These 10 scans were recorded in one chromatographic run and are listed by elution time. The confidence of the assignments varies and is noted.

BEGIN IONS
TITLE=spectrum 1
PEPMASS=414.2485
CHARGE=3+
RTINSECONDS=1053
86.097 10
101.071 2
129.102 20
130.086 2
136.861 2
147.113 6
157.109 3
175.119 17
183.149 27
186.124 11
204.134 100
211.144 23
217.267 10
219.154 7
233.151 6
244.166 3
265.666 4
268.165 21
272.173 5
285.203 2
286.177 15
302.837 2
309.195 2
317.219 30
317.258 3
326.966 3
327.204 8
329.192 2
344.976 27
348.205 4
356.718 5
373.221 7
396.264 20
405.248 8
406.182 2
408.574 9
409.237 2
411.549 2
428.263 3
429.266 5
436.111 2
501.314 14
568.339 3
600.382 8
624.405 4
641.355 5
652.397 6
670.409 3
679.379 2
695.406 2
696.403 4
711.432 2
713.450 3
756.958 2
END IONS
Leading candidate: RKPMQVKTPR
Chance of being right: 0.90
Molecular formula: C53H97N19O13S; Mass error: +0.2 ppm; Matched intensity: 14%; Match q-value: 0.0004; Source protein: E3 ubiquitin-protein ligase MYCBP2 (Mycbp2, Q7TPH6); Order not fixed by the main ion series: R1-K2, P3-Q5
Peak annotations: 175.119 -> y1 | 272.173 -> y2 | 373.221 -> y3 | 501.314 -> y4 | 600.382 -> y5 | 285.203 -> b2 | 641.355 -> b5 | 157.109 -> y1-H2O | 408.574 -> parent-NH3+++ | 101.071 -> Imm-Q

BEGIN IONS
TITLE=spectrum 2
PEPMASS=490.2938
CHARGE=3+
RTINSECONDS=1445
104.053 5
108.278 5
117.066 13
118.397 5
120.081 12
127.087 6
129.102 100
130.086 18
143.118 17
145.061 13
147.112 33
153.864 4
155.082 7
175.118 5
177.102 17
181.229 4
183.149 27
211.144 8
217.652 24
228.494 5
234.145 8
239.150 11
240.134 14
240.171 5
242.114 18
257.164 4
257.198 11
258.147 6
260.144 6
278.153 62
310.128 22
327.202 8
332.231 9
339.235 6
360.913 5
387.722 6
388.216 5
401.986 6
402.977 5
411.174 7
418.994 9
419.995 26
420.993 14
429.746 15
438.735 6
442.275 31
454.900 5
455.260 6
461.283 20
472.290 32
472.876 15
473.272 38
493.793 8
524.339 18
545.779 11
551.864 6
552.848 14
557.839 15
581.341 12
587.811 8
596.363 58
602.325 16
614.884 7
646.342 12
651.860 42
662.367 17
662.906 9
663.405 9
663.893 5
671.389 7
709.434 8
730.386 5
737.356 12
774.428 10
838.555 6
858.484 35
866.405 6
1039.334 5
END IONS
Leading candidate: SGPIKKPVLRDMK
Chance of being right: 0.98
Molecular formula: C65H117N19O17S; Mass error: +0.0 ppm; Matched intensity: 44%; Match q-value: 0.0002; Source protein: Protein PRRC2C (Prrc2c, Q3TLH4); Order not fixed by the main ion series: P7-V8, L9-D11
Peak annotations: 147.112 -> y1 | 278.153 -> y2 | 662.367 -> y5 | 858.484 -> y7 | 429.746 -> y7++ | 493.793 -> y8++ | 557.839 -> y9++ | 662.906 -> y11++ | 442.275 -> y11+++ | 461.283 -> y12+++ | 145.061 -> b2 | 242.114 -> b3 | 596.363 -> b11++ | 129.102 -> y1-H2O | 130.086 -> y1-NH3 | 260.144 -> y2-H2O | 117.066 -> a2 | 339.235 -> int PIK | 581.341 -> int PVLRD | 104.053 -> Imm-M | 663.405 -> y11++ isotope

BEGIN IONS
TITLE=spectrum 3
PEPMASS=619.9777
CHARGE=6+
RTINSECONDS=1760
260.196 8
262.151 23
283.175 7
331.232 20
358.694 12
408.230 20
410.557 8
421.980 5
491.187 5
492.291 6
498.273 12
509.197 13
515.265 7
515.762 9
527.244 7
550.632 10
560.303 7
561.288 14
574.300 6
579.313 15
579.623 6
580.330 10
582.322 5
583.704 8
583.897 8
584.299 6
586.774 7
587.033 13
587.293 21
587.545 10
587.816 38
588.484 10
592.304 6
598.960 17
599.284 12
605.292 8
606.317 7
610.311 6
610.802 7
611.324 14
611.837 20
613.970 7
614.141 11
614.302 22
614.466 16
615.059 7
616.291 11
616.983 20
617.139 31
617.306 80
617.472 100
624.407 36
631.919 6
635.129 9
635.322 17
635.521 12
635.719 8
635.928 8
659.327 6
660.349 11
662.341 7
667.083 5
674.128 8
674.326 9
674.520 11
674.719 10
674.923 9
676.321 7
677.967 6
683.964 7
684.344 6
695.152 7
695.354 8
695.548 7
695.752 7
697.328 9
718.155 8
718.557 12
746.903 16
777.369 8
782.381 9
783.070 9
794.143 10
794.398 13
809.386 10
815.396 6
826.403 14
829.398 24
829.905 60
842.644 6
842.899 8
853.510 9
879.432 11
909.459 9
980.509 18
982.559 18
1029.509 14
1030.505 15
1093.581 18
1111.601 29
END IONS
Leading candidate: EDGNKPGKEDGNKPGKEDGNGVHVVKPGDTVNDIAK
Chance of being right: 0.60
Peak annotations: 331.232 -> y3 | 560.303 -> y5 | 1029.509 -> y10 | 515.265 -> y10++ | 579.313 -> y11++ | 746.903 -> y14++ | 498.273 -> y14+++ | 826.403 -> b8 | 809.386 -> b8-NH3 | 676.321 -> b13-H2O++ | 616.983 -> parent-H2O^6 | 617.139 -> parent-NH3^6 | 617.306 -> parent-NH3^6 isotope | 617.472 -> parent-NH3^6 2nd isotope | 1030.505 -> y10 isotope
Further peaks fit a co-eluting peptide: KEETQPPVALK/2 at m/z 620.35, with 260.196 -> y2 | 616.291 -> b5 | 624.407 -> y6 | 853.510 -> y8 | 909.459 -> b8 | 982.559 -> y9 | 1093.581 -> b10 | 1111.601 -> y10

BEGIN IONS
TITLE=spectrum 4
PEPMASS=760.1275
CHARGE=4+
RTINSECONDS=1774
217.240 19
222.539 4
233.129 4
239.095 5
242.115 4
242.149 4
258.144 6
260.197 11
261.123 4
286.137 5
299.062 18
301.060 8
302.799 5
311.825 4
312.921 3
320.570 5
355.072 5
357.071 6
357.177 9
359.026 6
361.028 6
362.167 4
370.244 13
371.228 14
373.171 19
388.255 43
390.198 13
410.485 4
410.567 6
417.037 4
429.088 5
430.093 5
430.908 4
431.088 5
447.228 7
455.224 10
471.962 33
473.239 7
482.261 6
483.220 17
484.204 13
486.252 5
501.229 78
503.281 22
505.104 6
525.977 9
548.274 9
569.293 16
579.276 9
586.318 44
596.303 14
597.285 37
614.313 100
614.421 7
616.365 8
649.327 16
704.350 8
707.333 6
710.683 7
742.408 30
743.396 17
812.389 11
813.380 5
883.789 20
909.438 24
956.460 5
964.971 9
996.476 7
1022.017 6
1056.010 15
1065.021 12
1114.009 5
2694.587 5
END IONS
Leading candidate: GTTEPHSRGHLSRPEAQSLSPYTTSANR
Chance of being right: 0.90
Molecular formula: C126H201N43O45; Mass error: +1.6 ppm; Matched intensity: 16%; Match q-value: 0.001; Source protein: Metastasis-associated protein MTA2 (Mta2, Q9R190); Order not fixed by the main ion series: G1-E4, P5-S18, S25-R28
Peak annotations: 447.228 -> y4 | 548.274 -> y5 | 649.327 -> y6 | 812.389 -> y7 | 909.438 -> y8 | 455.224 -> y8++ | 996.476 -> y9 | 883.789 -> y24+++ | 964.971 -> b18++ | 1065.021 -> b20++ | 242.115 -> b3-H2O | 813.380 -> b15-NH3++ | 956.460 -> b18-NH3++ | 1056.010 -> b20-H2O++

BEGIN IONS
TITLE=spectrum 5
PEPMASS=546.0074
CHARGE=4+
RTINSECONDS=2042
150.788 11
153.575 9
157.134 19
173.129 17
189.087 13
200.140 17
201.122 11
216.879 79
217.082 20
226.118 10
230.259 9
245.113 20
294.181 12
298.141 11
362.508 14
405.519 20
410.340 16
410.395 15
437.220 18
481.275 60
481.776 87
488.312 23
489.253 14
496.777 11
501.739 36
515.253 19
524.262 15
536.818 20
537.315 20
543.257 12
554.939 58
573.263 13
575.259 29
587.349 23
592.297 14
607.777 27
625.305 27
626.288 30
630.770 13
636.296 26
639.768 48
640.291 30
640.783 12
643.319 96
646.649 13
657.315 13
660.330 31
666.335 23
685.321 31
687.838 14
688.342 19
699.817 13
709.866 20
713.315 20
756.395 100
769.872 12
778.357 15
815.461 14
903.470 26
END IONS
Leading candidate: RKPM(ox)SQEEM(ox)EFIQRGGPE
Chance of being right: 0.90
Molecular formula: C90H145N27O32S2; Mass error: +0.7 ppm; Matched intensity: 33%; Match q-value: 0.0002; Order not fixed by the main ion series: R1-E7, R14-G16, P17-E18
Peak annotations: 245.113 -> y2 | 515.253 -> y5 | 643.319 -> y6 | 756.395 -> y7 | 903.470 -> y8 | 437.220 -> b7++ | 501.739 -> b8++ | 575.259 -> b9++ | 639.768 -> b10++ | 713.315 -> b11++ | 625.305 -> y6-H2O | 626.288 -> y6-NH3 | 630.770 -> b10-H2O++

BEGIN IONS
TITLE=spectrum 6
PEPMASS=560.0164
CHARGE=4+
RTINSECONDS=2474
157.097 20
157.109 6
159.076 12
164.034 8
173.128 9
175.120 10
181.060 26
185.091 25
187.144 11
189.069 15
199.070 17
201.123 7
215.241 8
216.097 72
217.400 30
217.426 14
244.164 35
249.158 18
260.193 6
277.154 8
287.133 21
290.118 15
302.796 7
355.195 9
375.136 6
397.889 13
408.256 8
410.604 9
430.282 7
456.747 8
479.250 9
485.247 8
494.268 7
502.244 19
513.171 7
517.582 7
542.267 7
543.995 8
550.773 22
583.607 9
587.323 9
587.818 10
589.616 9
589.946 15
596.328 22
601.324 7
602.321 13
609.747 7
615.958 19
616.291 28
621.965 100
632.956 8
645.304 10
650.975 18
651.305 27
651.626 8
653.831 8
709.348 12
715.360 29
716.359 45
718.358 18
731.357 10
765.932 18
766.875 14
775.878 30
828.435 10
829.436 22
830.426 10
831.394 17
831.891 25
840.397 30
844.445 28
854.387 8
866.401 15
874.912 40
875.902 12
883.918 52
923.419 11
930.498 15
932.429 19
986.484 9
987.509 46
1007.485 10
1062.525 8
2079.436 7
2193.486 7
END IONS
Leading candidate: SQASPSEDEDTFELRDRVR
Chance of being right: 0.99
Molecular formula: C91H145N29O37; Mass error: +0.4 ppm; Matched intensity: 42%; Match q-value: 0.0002; Source protein: BTB/POZ domain-containing adapter for CUL3-mediated RhoA degradation protein 2 (Tnfaip1, O70479); Order not fixed by the main ion series: S1-Q2, E9-D10, T11-D16, R17-V18
Peak annotations: 175.120 -> y1 | 430.282 -> y3 | 596.328 -> y9++ | 397.889 -> y9+++ | 718.358 -> y11++ | 479.250 -> y11+++ | 775.878 -> y12++ | 517.582 -> y12+++ | 840.397 -> y13++ | 883.918 -> y14++ | 589.616 -> y14+++ | 932.429 -> y15++ | 621.965 -> y15+++ | 650.975 -> y16+++ | 216.097 -> b2 | 287.133 -> b3 | 157.109 -> y1-H2O | 587.323 -> y9-H2O++ | 587.818 -> y9-NH3++ | 766.875 -> y12-H2O++ | 831.394 -> y13-H2O++ | 831.891 -> y13-NH3++ | 874.912 -> y14-H2O++ | 199.070 -> b2-NH3 | 589.946 -> y14+++ isotope | 651.305 -> y16+++ isotope

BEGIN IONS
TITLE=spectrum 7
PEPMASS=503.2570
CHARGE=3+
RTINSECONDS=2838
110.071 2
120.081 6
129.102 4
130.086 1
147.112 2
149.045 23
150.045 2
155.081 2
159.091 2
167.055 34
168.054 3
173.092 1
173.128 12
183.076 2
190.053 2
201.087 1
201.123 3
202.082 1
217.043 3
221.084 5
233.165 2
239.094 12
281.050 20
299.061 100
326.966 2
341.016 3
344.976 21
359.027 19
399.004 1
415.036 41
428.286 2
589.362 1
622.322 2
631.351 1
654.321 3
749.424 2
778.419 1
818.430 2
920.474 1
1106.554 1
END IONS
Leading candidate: SISNWEVM(ox)ERLK
Chance of being right: 0.90
Molecular formula: C65H106N18O21S; Mass error: -0.6 ppm; Matched intensity: 9%; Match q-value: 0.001; Source protein: A-kinase anchoring protein 17A (Akap17a, A0AAA9WW07); Order not fixed by the main ion series: S1-I2, S3-N4, E6-L11
Peak annotations: 147.112 -> y1 | 920.474 -> y7 | 1106.554 -> y8 | 654.321 -> y10++ | 201.123 -> b2 | 129.102 -> y1-H2O | 130.086 -> y1-NH3 | 622.322 -> y10-CH4SO++ | 173.128 -> a2 | 159.091 -> Imm-W

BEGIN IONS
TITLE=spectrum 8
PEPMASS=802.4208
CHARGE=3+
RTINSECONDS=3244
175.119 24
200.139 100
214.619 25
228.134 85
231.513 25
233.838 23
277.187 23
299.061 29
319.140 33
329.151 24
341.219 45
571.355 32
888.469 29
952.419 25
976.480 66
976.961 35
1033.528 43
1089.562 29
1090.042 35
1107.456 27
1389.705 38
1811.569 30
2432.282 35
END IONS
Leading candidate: NILITTNM(ox)VSQNTAESANALKR
Chance of being right: 0.60
Peak annotations: 175.119 -> y1 | 1389.705 -> y13 | 976.480 -> y18++ | 1089.562 -> y20++ | 228.134 -> b2 | 341.219 -> b3 | 200.139 -> a2

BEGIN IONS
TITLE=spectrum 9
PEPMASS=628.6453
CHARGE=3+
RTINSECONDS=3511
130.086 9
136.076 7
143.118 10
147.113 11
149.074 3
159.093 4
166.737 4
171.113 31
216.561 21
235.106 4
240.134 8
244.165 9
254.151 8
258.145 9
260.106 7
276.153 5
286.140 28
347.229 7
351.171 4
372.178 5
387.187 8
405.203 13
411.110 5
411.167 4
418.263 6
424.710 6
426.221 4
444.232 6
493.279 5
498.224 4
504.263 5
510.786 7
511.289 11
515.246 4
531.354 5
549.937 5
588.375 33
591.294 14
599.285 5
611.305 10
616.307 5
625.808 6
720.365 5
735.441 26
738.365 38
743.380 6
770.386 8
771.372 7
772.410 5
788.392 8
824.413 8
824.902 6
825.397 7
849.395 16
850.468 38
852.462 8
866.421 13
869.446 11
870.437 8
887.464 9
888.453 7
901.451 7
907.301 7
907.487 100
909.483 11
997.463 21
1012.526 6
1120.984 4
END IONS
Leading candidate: QKFETPGVMQFSVEEK
Chance of being right: 0.99
Molecular formula: C84H130N20O27S; Mass error: +0.3 ppm; Matched intensity: 34%; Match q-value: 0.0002; Source protein: 2-oxoglutarate dehydrogenase-like, mitochondrial (Ogdhl, E9Q7L0); Order not fixed by the main ion series: Q1-T5, P6-G7
Peak annotations: 147.113 -> y1 | 276.153 -> y2 | 405.203 -> y3 | 504.263 -> y4 | 591.294 -> y5 | 738.365 -> y6 | 866.421 -> y7 | 997.463 -> y8 | 625.808 -> y11++ | 788.392 -> b7 | 887.464 -> b8 | 444.232 -> b8++ | 130.086 -> y1-NH3 | 258.145 -> y2-H2O | 387.187 -> y3-H2O | 720.365 -> y6-H2O | 849.395 -> y7-NH3 | 424.710 -> y7-H2O++ | 240.134 -> b2-NH3 | 616.307 -> b5-H2O | 770.386 -> b7-H2O | 771.372 -> b7-NH3 | 869.446 -> b8-H2O | 870.437 -> b8-NH3 | 254.151 -> int PGV

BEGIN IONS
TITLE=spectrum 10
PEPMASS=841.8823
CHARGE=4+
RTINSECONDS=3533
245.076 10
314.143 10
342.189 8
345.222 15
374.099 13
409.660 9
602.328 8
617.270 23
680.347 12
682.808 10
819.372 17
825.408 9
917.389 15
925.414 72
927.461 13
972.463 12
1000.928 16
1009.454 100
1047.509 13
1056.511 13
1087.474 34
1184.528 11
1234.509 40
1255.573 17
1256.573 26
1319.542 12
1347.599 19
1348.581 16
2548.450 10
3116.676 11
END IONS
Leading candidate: HIVSWGYEDM(ox)LPAPDSNTGSSSENKDADLGR
Chance of being right: 0.90
Molecular formula: C141H214N40O54S; Mass error: +1.5 ppm; Matched intensity: 64%; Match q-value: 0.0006; Source protein: HECT domain E3 ubiquitin protein ligase 4 (Hectd4, E9Q2E4); Order not fixed by the main ion series: H1-G6, Y7-E8, P12-A13, P14-D15, S16-D28, L29-R31
Peak annotations: 345.222 -> y3 | 819.372 -> y16++ | 925.414 -> y18++ | 617.270 -> y18+++ | 1009.454 -> y20++ | 680.347 -> b6 | 972.463 -> b8 | 1087.474 -> b9 | 1234.509 -> b10 | 1347.599 -> b11 | 1000.928 -> y20-NH3++ | 825.408 -> b7-H2O | 245.076 -> int ED

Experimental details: The sample originates from Mus musculus. Sample conditions: strain: NRAS-mutated mouse melanoma cells; material: cultured melanoma cells; medium: HAM F-12 with 10% fetal bovine serum; extract: anti-ARAF immunoprecipitation, on-bead tryptic digest. Proteolysis: trypsin. Measured on Q Exactive HF-X (HCD).